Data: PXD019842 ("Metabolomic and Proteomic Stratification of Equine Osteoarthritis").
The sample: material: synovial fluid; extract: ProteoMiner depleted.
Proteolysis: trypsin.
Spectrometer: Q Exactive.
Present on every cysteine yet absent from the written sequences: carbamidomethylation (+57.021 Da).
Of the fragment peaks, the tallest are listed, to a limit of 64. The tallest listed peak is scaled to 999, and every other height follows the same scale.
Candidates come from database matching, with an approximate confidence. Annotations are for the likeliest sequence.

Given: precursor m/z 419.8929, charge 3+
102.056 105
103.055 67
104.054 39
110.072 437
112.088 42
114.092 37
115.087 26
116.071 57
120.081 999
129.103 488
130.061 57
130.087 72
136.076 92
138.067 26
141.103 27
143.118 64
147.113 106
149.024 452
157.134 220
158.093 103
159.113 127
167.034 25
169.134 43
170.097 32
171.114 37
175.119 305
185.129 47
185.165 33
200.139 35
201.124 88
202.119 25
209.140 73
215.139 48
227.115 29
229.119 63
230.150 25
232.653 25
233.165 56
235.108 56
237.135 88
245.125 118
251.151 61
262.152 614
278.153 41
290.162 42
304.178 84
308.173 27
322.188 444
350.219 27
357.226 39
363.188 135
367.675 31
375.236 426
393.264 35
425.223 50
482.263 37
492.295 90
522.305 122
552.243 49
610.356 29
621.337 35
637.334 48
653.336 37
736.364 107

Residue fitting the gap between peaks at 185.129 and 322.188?
The step is 137.059; histidine (H) has residue mass 137.059 and matches it.

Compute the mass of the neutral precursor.
It is 1256.657 Da, since (m/z − 1.00728) × 3 gives that value.

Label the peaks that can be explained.
imm. E	102.056
imm. H	110.072
imm. R-17	112.088
imm. F	120.081
int(VA-28)	143.118
a2	157.134
y1-17	158.093
int(VA)	171.114
y1	175.119
b2	185.129
int(IS)	201.124
int(HV-28)	209.140
int(HV)	237.135
y2-17	245.125
int(LH)	251.151
y2	262.152
b3-18	304.178
int(HVA)	308.173
b3	322.188
int(LHV)	350.219
y3-18	357.226
y3	375.236
b5	492.295
y4	522.305
b6	621.337
y5	637.334
b7	736.364

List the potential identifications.
1. ALHVAEDFISR 99%

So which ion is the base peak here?
m/z 120.081 is imm. F: the immonium ion of phenylalanine.

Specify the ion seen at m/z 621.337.
mz=621.337; ion=b6; description=the first 6 residues (ALHVAE), charge 1+